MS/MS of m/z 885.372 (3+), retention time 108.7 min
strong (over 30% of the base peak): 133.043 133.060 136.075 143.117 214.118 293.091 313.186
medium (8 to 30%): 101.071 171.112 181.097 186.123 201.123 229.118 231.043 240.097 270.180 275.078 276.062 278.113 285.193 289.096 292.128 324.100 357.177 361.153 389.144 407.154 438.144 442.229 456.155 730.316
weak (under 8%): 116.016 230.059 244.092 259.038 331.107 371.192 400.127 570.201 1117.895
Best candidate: (carb)-GIVEQC(cam)C(cam)TSIC(cam)SLYQLENYC(cam)N, probability 0.90
Cleavages seen: 8 of 20 | From protein: Insulin (INS, P01308) | Taxon: Homo sapiens | Order not shown by the fragments: G1-I2, Q5-C6, C7-E17
Interpreted peaks: y1 133.060; y2 293.091; y3 456.155; y4 570.201; b2 214.118; b3 313.186; b4 442.229; b6 730.316; y2-H2O 275.078; y2-NH3 276.062; y3-H2O 438.144; a2 186.123; a3 285.193; int(SI) 201.123; int(VE) 229.118; int(EN) 244.092; int(NY) 278.113; int(QC(cam)) 289.096; int(YQ) 292.128; int(YC(cam)) 324.100; int(VEQ) 357.177; int(SIC(cam)) 361.153; int(QLE) 371.192; int(ENY-H2O) 389.144; int(ENY) 407.154; imm. Q 101.071; imm. C(cam) 133.043; imm. Y 136.075

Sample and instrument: The sample was prepared from Homo sapiens. Fragmentation was carried out by HCD.